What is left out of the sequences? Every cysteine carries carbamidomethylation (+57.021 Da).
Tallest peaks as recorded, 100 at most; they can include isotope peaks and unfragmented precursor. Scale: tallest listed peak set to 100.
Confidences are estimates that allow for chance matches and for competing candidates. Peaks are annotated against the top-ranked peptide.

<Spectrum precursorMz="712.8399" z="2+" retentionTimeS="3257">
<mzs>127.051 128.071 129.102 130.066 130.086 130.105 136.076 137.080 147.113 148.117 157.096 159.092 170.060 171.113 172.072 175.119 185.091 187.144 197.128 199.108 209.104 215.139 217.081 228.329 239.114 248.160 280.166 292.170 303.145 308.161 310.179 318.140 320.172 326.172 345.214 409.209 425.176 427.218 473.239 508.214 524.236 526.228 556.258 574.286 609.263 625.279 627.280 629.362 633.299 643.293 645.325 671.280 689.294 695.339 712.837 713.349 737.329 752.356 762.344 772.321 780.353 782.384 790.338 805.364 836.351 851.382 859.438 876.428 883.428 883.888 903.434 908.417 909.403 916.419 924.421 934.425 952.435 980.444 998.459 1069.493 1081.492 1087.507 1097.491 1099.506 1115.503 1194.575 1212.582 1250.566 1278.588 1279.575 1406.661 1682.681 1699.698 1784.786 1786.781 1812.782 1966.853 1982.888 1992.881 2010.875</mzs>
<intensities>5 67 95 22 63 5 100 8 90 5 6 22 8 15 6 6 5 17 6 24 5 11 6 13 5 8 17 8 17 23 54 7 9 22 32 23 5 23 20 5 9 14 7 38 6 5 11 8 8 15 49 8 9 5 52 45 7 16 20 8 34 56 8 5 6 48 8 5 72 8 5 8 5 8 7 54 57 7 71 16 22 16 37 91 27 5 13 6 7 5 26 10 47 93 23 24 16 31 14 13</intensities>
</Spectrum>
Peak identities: 147.113 -> y1 +K, 310.179 -> y2 +Y, 473.239 -> y3 +Y, 574.286 -> y4 +T, 645.325 -> y5 +A, 782.384 -> y6 +H, 883.428 -> y7 +T, 998.459 -> y8 +D, 1099.506 -> y9 +T, 1212.582 -> y10 +L, 326.172 -> b3 +[-17.0265]-QTL, 427.218 -> b4 +T, 643.293 -> b6 +DT, 780.353 -> b7 +H, 851.382 -> b8 +A, 952.435 -> b9 +T, 1115.503 -> b10 +Y, 129.102 -> y1-H2O, 130.086 -> y1-NH3, 980.444 -> y8-H2O, 1081.492 -> y9-H2O, 1194.575 -> y10-H2O, 308.161 -> b3-H2O, 409.209 -> b4-H2O, 524.236 -> b5-H2O, 625.279 -> b6-H2O, 762.344 -> b7-H2O, 934.425 -> b9-H2O, 1097.491 -> b10-H2O, 185.091 -> a2, 752.356 -> a7, 1087.507 -> a10, 712.837 -> prec(2+), 187.144 -> int(TL-CO), 197.128 -> int(TL-H2O), 209.104 -> int(HA), 215.139 -> int(TL), 217.081 -> int(TD), 239.114 -> int(TH), 425.176 -> int(DTHA), 136.076 -> imm Y, 130.105 -> y1-H2O+i, 137.080 -> imm Y+i, 148.117 -> y1+i
Candidates:
1. [-17.0265]-QTLTDTHATYYK, very strong, 99%
Modifications: cyclisation to pyroglutamate on the N-terminus | Formula: C64H93N15O22 | Monoisotopic mass: 1423.6620 Da | Precursor mass error: +2.3 ppm | Bonds covered: 10 of 11 | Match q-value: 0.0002 | From protein: PilC1 (pilC1, B6SE66) | Position in protein: 717-728

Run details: The sample analysed here came from Kingella kingae PYKK081. The sample: strain: KK03; genotype: wild type; material: purified type IV pili; medium: chocolate agar. Protein cleavage by trypsin. The instrument was Orbitrap Exploris 480.